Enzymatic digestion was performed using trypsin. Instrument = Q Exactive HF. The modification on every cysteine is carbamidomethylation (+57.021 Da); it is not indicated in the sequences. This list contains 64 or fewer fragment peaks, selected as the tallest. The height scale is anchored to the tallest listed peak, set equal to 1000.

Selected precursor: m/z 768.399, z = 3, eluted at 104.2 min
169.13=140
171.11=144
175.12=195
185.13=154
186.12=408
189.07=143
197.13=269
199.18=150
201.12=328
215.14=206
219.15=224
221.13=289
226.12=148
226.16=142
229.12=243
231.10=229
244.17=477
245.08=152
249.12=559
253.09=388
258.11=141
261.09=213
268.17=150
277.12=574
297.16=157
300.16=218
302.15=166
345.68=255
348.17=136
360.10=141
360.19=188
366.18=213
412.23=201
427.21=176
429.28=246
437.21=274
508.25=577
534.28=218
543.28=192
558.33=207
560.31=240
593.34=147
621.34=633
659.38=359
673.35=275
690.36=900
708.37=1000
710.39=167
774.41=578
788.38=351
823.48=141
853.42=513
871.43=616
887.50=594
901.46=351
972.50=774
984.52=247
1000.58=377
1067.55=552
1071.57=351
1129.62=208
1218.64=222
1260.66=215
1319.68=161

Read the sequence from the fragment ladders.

For the precursor at m/z 768.399 in charge state 3+, the neutral mass is 2302.175 Da.

For the y series, read from the C-terminus and start from water plus a proton (19.018):
y2 244.17: +225.15 = a gap that could be K + P
y4 429.28: +185.11 = a gap that could be G + K
y5 558.33: +129.05 = E
y6 673.35: +115.02 = D
y7 788.38: +115.03 = D
y8 901.46: +113.08 = L/I
y9 972.50: +71.04 = A
y10 1071.57: +99.07 = V
y11 1218.64: +147.07 = F
y12 1319.68: +101.04 = T
From the end of the y ladder to the whole peptide (MH+): 983.50 = residues left unassigned

Take a proton (1.007) as the start and read the b series from the N-terminus:
b2 253.09: +252.08 = a gap that could be D + H
b3 366.18: +113.09 = L/I
b4 437.21: +71.03 = A
b5 508.25: +71.04 = A
b6 621.34: +113.09 = L/I
b7 708.37: +87.03 = S
b8 871.43: +163.06 = Y
b9 984.52: +113.09 = L/I

Sequence with mass gaps: (252.08 Da)LAALSYLTFVALDDE(185.11 Da)(225.15 Da). Mass does not tell L from I, so L stands for either.

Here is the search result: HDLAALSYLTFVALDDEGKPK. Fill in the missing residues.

252.08 = HD (calculated 252.086)
185.11 = GK (calculated 185.116)
225.15 = PK (calculated 225.148)
Its calculated mass is 2302.185 Da, and the precursor gives 2302.175.

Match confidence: almost certain, 99%
Explained peaks:
  244.17 y2
  429.28 y4
  558.33 y5
  673.35 y6
  788.38 y7
  901.46 y8
  972.50 y9
  1071.57 y10
  1218.64 y11
  1319.68 y12
  253.09 b2
  366.18 b3
  437.21 b4
  508.25 b5
  621.34 b6
  708.37 b7
  871.43 b8
  984.52 b9
  543.28 b10^2
  226.16 y2-18
  348.17 b3-18
  690.36 b7-18
  345.68 b7-18^2
  853.42 b8-18
  427.21 b8-18^2
  1067.55 b10-18
  534.28 b10-18^2
  593.34 a6
  171.11 int. VA
  185.13 int. LA
  186.12 int. GK
  197.13 int. LT-18
  201.12 int. LS
  215.14 int. LT
  221.13 int. TF-28
  229.12 int. DL
  245.08 int. DE
  249.12 int. TF
  300.16 int. DLA
  360.10 int. DDE
Probably co-isolated: FEMELIDVSQLGR (2+, m/z 768.89): y1 175.12, b2 277.12, y5 560.31, y6 659.38, y7 774.41, y8 887.50, y9 1000.58, y10 1129.62, y11 1260.66